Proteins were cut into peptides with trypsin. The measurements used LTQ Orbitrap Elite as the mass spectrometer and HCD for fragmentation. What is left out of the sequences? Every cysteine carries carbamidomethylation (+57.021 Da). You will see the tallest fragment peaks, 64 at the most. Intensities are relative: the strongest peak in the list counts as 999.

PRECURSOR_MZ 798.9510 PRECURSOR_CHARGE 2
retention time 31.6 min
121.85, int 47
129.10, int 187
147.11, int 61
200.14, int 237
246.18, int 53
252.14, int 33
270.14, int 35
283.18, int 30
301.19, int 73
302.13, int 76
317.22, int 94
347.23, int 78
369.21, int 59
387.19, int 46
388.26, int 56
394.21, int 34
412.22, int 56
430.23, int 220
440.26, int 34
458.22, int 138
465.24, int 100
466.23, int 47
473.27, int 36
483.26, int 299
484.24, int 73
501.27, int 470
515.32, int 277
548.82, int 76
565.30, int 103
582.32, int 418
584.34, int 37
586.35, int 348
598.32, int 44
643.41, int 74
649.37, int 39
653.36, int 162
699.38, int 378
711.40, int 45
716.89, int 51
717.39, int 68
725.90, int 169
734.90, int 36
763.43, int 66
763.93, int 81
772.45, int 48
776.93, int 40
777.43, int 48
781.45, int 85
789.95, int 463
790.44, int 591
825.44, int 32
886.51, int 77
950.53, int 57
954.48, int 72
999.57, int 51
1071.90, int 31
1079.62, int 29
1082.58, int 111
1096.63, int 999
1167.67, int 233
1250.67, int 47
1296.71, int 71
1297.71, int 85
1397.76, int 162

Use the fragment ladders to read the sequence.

The precursor at m/z 798.9510, charge 2+, has a neutral mass of 1595.887 Da.

The y-ion series, read from the C-terminus, with a start of 19.018 (water plus a proton):
y1 147.11: +128.09 = K
y2 246.18: +99.07 = V
y3 347.23: +101.05 = T
y5 515.32: +168.09 = possibly A + P (order not shown)
y6 643.41: +128.09 = K
y7 772.45: +129.04 = E
y8 886.51: +114.06 = N
y10 1096.63: +210.12 = possibly L/I + P (order not shown)
y11 1167.67: +71.04 = A
y12 1296.71: +129.04 = E
y13 1397.76: +101.05 = T
Interval from the last y ion to the full peptide (MH+): 199.13 = possibly A + K (order not shown)

b-ion ladder, read starting at the N-terminus, from a single proton (1.007):
b2 200.14: +199.13 = possibly A + K (order not shown)
b3 301.19: +101.05 = T
b4 430.23: +129.04 = E
b5 501.27: +71.04 = A
b6 598.32: +97.05 = P
b7 711.40: +113.08 = L/I
b8 825.44: +114.04 = N
b9 954.48: +129.04 = E
b10 1082.58: +128.10 = K
b12 1250.67: +168.09 = possibly A + P (order not shown)
Spacing between the final b ion and MH+ minus water: 328.21 = an open gap

These steps get as far as (199.13 Da)TEAPLNEK(168.09 Da)TVK, leaving the gaps open. Leu and Ile weigh the same, so both are written L.

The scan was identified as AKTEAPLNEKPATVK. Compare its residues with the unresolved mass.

- AK: calculated 199.132, observed 199.13
- PA: calculated 168.090, observed 168.09
Total: 1595.888 Da calculated, 1595.887 Da from the precursor.

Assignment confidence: 99%
Fragment annotation: 147.11 y1, 246.18 y2, 347.23 y3, 515.32 y5, 643.41 y6, 772.45 y7, 886.51 y8, 999.57 y9, 1096.63 y10, 548.82 y10 2+, 1167.67 y11, 584.34 y11 2+, 1296.71 y12, 1397.76 y13, 699.38 y13 2+, 763.43 y14 2+, 200.14 b2, 301.19 b3, 430.23 b4, 501.27 b5, 598.32 b6, 711.40 b7, 825.44 b8, 954.48 b9, 1082.58 b10, 1250.67 b12, 725.90 b14 2+, 129.10 y1-H2O, 1079.62 y10-NH3, 283.18 b3-H2O, 412.22 b4-H2O, 483.26 b5-H2O, 484.24 b5-NH3, 716.89 b14-H2O 2+, 717.39 b14-NH3 2+, 473.27 a5, 789.95 parent-H2O 2+, 790.44 parent-NH3 2+, 252.14 int(PAT-H2O), 270.14 int(PAT), 302.13 int(TEA), 369.21 int(PATV), 582.32 int(PLNEK), 1297.71 y12 iso1